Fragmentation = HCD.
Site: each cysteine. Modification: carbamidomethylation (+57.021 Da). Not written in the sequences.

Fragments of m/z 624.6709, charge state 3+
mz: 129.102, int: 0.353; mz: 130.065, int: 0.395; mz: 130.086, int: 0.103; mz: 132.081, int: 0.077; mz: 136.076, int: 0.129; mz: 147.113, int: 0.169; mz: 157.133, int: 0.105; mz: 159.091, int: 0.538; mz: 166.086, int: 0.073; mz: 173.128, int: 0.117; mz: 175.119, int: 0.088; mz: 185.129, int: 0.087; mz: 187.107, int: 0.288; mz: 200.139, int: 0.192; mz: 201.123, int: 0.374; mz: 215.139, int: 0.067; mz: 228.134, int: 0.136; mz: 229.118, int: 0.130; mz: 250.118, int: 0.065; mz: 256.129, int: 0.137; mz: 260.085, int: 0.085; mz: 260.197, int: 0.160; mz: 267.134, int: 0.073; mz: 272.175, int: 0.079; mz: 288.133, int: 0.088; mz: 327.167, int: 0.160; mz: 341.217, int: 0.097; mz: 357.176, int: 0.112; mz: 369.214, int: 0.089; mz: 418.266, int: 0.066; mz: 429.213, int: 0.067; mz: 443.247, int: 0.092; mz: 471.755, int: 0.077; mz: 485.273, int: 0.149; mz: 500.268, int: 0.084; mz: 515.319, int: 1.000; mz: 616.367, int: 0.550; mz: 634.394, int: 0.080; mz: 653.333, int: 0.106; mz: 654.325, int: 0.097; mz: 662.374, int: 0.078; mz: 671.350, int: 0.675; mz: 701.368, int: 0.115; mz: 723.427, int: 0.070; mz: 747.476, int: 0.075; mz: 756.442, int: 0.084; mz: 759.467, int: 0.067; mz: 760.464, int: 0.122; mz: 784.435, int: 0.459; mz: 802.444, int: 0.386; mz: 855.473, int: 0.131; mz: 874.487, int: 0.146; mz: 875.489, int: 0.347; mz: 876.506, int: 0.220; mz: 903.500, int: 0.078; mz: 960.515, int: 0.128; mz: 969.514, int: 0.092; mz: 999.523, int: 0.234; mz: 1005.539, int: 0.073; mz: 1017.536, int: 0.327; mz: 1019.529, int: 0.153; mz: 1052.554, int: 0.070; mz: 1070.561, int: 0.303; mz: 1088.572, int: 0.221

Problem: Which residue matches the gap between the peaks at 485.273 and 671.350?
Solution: The match is tryptophan (W): gap 186.077, residue mass 186.079.

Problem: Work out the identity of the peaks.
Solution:
- y1+ +K, 147.113
- y2+ +L, 260.197
- y4+ +SA, 418.266
- y5+ +P, 515.319
- y6+ +T, 616.367
- y7+ +W, 802.444
- y8+ +T, 903.500
- y9+ +G, 960.515
- y10+ +G, 1017.536
- y11+ +A, 1088.572
- b4+, 485.273
- b5+ +W, 671.350
- b6+ +I, 784.435
- b7+ +A, 855.473
- b9+ +GG, 969.514
- b10+ +T, 1070.561
- y1-H2O+, 129.102
- y1-NH3+, 130.086
- y4-NH3++, 201.123
- y8-H2O++, 443.247
- y9-H2O++, 471.755
- y10-H2O+, 999.523
- y10-H2O++, 500.268
- b5-NH3+, 654.325
- b10-H2O+, 1052.554
- a6+, 756.442
- int(IA-CO), 157.133
- int(IA), 185.129
- int(NL-CO), 200.139
- int(NL), 228.134
- int(PSA), 256.129
- int(TW), 288.133
- int(NLE), 357.176
- int(PSAL), 369.214
- int(LEW), 429.213
- immonium W, 159.091

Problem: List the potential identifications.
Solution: KNLEWIAGGTWTPSALK (high, 99%)